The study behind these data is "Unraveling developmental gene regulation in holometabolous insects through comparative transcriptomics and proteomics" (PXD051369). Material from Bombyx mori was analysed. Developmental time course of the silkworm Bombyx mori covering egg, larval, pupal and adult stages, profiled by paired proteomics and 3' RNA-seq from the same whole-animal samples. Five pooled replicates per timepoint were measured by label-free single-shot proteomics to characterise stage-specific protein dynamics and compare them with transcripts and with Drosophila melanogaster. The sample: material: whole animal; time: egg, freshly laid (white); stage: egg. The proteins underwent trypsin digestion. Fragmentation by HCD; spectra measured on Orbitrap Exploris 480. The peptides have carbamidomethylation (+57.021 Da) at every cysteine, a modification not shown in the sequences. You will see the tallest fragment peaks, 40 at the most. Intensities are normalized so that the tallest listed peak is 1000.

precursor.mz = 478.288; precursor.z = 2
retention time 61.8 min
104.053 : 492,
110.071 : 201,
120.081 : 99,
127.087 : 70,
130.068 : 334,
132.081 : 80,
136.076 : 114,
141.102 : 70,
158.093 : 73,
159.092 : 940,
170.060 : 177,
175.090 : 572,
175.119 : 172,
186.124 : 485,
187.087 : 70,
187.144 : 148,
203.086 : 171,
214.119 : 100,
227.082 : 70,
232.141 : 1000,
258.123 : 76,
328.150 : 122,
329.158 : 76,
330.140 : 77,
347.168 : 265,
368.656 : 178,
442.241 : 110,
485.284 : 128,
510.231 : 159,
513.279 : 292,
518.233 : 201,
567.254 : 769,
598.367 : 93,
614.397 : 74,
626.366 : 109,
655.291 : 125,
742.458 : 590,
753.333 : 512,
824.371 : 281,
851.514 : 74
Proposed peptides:
1. NVGALVQVR	90%
Modified residues: none
Theoretical neutral mass: 954.5611 Da
Intensity explained: 15%
Cleavages seen: 3 of 8
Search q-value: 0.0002
From protein: Mitochondrial import receptor subunit TOM70 (A0A8R2AK54)
Position in protein: 393-401
Organism: Bombyx mori
Matched peaks:
- 742.458: y7
- 186.124: a2
- 175.119: y1
- 214.119: b2
- 614.397: y5
- 158.093: y1-NH3
Probably mixed in: RDGLALTLSNDVHGNDGR/4 at m/z 478.24, with y2 232.141, b3 329.158, y3 347.168, b4 442.241, b5 513.279, y5 518.233, b6 626.366, y6 655.291